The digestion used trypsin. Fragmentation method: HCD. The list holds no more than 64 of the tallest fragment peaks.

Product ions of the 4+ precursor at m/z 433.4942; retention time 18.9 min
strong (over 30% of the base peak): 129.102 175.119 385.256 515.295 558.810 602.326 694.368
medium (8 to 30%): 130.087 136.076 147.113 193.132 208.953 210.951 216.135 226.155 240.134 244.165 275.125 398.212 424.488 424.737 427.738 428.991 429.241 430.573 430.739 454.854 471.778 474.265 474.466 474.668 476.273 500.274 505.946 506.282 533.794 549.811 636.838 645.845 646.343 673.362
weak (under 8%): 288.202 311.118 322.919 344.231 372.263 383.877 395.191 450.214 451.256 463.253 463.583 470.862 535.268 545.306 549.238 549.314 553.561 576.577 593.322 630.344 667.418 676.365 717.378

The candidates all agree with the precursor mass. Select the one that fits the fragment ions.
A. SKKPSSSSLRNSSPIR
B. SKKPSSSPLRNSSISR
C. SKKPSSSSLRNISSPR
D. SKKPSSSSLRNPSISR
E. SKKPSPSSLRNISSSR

Answer: A
b and y ions matched to peaks: 16 for A, 10 for B, 13 for C, 12 for D and 8 for E.

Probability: 0.99
Fragment annotation: 558.810 y10^2, 385.256 y3, 694.368 y13^2, 515.295 y9^2, 175.119 y1, 602.326 y11^2, 471.778 y8^2, 428.991 parent-H2O^4, 646.343 y12^2+i, 429.241 parent-NH3^4, 216.135 b2, 645.845 y12^2, 506.282 y14^3+i, 505.946 y14^3, 636.838 y12-H2O^2, 673.362 y6, 193.132 y3^2, 226.155 int KP, 344.231 b3, 593.322 y11-H2O^2, 630.344 b12^2, 463.253 y13^3, 288.202 y2